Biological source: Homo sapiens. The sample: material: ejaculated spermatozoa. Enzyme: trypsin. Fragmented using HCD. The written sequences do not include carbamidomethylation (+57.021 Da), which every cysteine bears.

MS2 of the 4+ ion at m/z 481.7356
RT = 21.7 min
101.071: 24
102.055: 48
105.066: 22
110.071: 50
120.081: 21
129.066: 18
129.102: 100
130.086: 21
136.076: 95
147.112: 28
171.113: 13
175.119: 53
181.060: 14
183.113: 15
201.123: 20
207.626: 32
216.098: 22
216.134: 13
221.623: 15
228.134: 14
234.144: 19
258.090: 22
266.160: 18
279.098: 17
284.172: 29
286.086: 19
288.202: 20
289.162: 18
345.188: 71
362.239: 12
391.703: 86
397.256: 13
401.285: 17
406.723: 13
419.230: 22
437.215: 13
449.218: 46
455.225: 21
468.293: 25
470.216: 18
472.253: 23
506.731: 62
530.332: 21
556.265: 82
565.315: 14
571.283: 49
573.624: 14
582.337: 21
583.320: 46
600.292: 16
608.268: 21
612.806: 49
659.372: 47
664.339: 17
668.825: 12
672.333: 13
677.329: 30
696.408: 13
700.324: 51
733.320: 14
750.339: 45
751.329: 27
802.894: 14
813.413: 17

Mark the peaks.
y1 +R = 175.119, y2 +N = 289.162, y6(2+) = 391.703, y7(2+) +D = 449.218, y8(2+) +N[+0.9840] = 506.731, y9(2+) +V = 556.265, y10(2+) +L = 612.806, y11(2+) +E = 677.329, b3 +RTS = 345.188, b4(2+) +P = 221.623, b5 +E = 571.283, b6 +E = 700.324, b7 +L = 813.413, a6 = 672.333, imm E = 102.055, imm H = 110.071

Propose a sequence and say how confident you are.
  RTSPEELVN[+0.9840]DHARENR (very strong)

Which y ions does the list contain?
y1, y2, y6, y7, y8, y9, y10 and y11.

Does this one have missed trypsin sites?
Cleavage did not occur after R1 and R13; the total is 2.

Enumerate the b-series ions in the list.
b3, b4, b5, b6 and b7.